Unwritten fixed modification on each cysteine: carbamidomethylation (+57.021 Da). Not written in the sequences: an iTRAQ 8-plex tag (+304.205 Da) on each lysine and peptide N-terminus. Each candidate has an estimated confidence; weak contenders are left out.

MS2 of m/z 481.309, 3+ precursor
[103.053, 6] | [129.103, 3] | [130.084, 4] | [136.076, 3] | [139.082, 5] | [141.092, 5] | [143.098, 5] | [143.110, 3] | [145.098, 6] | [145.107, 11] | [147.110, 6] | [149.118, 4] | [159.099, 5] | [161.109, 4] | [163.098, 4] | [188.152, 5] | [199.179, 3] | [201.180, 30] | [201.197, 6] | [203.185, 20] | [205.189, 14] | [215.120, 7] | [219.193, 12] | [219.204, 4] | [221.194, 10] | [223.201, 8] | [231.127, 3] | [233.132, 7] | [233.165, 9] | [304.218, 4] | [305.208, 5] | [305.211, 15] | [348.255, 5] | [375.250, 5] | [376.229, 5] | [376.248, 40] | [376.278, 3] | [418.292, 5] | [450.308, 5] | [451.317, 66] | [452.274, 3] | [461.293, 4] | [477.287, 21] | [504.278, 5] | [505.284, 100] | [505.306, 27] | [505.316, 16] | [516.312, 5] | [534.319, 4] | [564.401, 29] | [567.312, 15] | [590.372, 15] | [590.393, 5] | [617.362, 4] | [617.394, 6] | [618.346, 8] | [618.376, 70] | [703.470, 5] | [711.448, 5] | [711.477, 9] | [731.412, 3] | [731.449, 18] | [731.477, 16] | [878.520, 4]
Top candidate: AEILFLK (confident, 98%)
Modifications: only the fixed ones
Formula: C55[13C]14H116N14[15N]2O16
Theoretical neutral mass: 1440.9166 Da
Explained intensity: 48%
Bonds covered: 6 of 6
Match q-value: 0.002
Protein: Rabaptin, RAB GTPase binding effector protein 1 (RABEP1, A0ABI7YL31)
Precursor neutral mass: 1440.905 Da
Stretches of unproven order: none
Marked peaks:
[103.053, 6] unassigned | [129.103, 3] unassigned | [130.084, 4] unassigned | [136.076, 3] unassigned | [139.082, 5] unassigned | [141.092, 5] unassigned | [143.098, 5] unassigned | [143.110, 3] unassigned | [145.098, 6] unassigned | [145.107, 11] unassigned | [147.110, 6] unassigned | [149.118, 4] unassigned | [159.099, 5] unassigned | [161.109, 4] unassigned | [163.098, 4] unassigned | [188.152, 5] unassigned | [199.179, 3] unassigned | [201.180, 30] unassigned | [201.197, 6] unassigned | [203.185, 20] unassigned | [205.189, 14] unassigned | [215.120, 7] unassigned | [219.193, 12] unassigned | [219.204, 4] unassigned | [221.194, 10] unassigned | [223.201, 8] unassigned | [231.127, 3] unassigned | [233.132, 7] unassigned | [233.165, 9] unassigned | [304.218, 4] unassigned | [305.208, 5] unassigned | [305.211, 15] tag ion | [348.255, 5] a1 | [375.250, 5] unassigned | [376.229, 5] unassigned | [376.248, 40] b1 | [376.278, 3] unassigned | [418.292, 5] unassigned | [450.308, 5] unassigned | [451.317, 66] y1 | [452.274, 3] unassigned | [461.293, 4] unassigned | [477.287, 21] unassigned | [504.278, 5] unassigned | [505.284, 100] b2 | [505.306, 27] unassigned | [505.316, 16] unassigned | [516.312, 5] unassigned | [534.319, 4] unassigned | [564.401, 29] y2 | [567.312, 15] unassigned | [590.372, 15] a3 | [590.393, 5] unassigned | [617.362, 4] unassigned | [617.394, 6] unassigned | [618.346, 8] unassigned | [618.376, 70] b3 | [703.470, 5] unassigned | [711.448, 5] unassigned | [711.477, 9] y3 | [731.412, 3] unassigned | [731.449, 18] b4 | [731.477, 16] unassigned | [878.520, 4] b5

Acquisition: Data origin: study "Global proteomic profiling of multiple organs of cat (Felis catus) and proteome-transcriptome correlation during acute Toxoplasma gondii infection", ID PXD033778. The biological source of the sample is Felis catus. Conditions of this sample: time: 7 days post-infection. Protease for the digest: trypsin. Source instrument: TripleTOF 5600.